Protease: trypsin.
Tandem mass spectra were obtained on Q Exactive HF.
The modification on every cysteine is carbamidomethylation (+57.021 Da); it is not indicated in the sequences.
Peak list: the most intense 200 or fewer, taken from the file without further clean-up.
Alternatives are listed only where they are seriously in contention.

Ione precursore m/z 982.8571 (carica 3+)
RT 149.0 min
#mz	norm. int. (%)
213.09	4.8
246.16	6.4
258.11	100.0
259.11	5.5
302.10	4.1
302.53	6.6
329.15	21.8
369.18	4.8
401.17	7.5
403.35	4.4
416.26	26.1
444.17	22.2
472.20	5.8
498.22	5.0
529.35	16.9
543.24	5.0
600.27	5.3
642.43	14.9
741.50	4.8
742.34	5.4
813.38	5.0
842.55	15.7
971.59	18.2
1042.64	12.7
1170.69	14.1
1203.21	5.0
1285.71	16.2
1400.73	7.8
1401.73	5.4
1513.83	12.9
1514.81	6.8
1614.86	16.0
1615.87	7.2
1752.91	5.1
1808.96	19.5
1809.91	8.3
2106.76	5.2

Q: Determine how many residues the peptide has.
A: Peptide length = 30 residues.

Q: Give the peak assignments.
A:
y2	246.16
b3	258.11
b3 isotope	259.11
b4	329.15
y4	416.26
b5	444.17
int LDDQ	472.20
y5	529.35
b6	543.24
b7	600.27
y6	642.43
y7	741.50
b9	742.34
b10	813.38
y8	842.55
y9	971.59
y10	1042.64
y11	1170.69
y12	1285.71
y13	1400.73
y13 isotope	1401.73
y14	1513.83
y15	1614.86
y15 isotope	1615.87
y17	1808.96

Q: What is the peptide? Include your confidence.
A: DAAADVGAAAVLLGHTLDDQAETVLLGLAR (confidence 99%)